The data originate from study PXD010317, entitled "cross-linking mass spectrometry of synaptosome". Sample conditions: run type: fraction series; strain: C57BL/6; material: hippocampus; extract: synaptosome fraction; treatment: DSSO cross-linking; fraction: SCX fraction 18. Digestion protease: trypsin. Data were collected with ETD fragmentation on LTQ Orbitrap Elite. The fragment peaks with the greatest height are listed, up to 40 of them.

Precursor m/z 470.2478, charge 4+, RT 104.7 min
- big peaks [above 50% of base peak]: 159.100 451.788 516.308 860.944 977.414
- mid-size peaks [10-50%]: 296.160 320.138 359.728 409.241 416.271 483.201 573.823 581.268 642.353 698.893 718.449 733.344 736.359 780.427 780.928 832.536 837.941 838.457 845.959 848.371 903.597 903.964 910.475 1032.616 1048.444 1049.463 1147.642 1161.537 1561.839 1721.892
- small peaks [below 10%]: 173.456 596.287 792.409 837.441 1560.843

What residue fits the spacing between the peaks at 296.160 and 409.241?
The gap amounts to 113.081; the matching residue is leucine or isoleucine (L/I) at residue mass 113.084.

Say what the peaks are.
{"860.94": "c15²⁺", "159.10": "z1", "451.79": "z8²⁺", "516.31": "z9²⁺", "977.41": "c8", "848.37": "c7", "573.82": "z10²⁺", "733.34": "c6", "320.14": "c3", "780.93": "z13²⁺ 13C", "1032.62": "z9+H", "416.27": "z7²⁺", "780.43": "z13²⁺", "1147.64": "z10+H", "718.45": "z6", "483.20": "c4", "837.94": "z14²⁺ 13C", "359.73": "z6²⁺", "698.89": "z12²⁺", "1048.44": "c9", "296.16": "z2", "1161.54": "c10", "581.27": "c10²⁺", "642.35": "z11²⁺", "409.24": "z3", "832.54": "z7+H", "1561.84": "z13+H 13C", "1560.84": "z13+H", "596.29": "c5", "837.44": "z14²⁺", "792.41": "c14²⁺"}

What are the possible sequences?
GMNYLHDEAIVPIIHR [confident, 99%]

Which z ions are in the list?
z1, z2, z3, z6, z7, z8, z9, z10, z11, z12, z13 and z14.

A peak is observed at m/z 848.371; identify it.
For m/z 848.371, the assignment is c7: the first 7 residues (GMNYLHD), charge 1+.